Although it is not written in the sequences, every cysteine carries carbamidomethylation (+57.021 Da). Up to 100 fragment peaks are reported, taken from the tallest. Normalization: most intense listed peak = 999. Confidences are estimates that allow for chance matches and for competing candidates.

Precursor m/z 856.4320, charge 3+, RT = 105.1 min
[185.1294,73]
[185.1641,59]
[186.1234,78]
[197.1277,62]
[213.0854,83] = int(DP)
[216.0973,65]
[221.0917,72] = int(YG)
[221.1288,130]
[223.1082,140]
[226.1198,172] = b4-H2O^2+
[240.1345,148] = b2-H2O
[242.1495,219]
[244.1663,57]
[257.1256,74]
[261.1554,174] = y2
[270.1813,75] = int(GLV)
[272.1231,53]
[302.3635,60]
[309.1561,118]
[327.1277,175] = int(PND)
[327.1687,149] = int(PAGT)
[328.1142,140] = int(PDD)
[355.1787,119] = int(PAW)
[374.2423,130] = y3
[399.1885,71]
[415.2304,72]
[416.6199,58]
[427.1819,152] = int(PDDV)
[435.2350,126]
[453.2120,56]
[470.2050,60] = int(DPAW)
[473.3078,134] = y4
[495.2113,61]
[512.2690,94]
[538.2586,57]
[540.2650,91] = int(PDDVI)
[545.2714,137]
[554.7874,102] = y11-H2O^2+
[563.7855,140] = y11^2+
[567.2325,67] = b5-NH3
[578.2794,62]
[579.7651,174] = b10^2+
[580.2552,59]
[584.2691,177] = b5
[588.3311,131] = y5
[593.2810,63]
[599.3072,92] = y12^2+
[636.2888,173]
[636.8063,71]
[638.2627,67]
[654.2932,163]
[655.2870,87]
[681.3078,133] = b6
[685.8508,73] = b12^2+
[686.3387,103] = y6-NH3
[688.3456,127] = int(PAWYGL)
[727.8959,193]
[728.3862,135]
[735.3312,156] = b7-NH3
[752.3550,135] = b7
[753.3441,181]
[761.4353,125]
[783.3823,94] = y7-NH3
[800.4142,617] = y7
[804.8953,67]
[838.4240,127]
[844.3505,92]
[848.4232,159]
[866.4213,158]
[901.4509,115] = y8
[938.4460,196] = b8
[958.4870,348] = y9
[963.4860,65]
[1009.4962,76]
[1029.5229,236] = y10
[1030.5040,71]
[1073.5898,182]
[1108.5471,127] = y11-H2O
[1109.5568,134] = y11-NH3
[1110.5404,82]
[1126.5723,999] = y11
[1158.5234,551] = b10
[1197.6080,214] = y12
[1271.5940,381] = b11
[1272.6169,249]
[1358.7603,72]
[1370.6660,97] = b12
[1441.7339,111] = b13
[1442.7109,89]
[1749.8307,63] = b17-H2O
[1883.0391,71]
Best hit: KEPNDPAWYGLVAPAGTPDDVINK
Match confidence: 0.99
Mass error: +1.5 ppm
Intensity explained: 62%
Organism: Cupriavidus metallidurans
Measured neutral mass: 2566.274 Da
Stretches of unproven order: K1-D5, Y9-G10, P18-D19, N23-K24

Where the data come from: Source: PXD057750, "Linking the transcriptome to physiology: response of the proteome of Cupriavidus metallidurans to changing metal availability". The biological source of the sample is Cupriavidus metallidurans CH34. Recorded for this sample: medium: Tris-buffered mineral salt medium with sodium gluconate. The digestion used trypsin. The peptide ions were fragmented by HCD; the mass spectrometer was Orbitrap Exploris 480.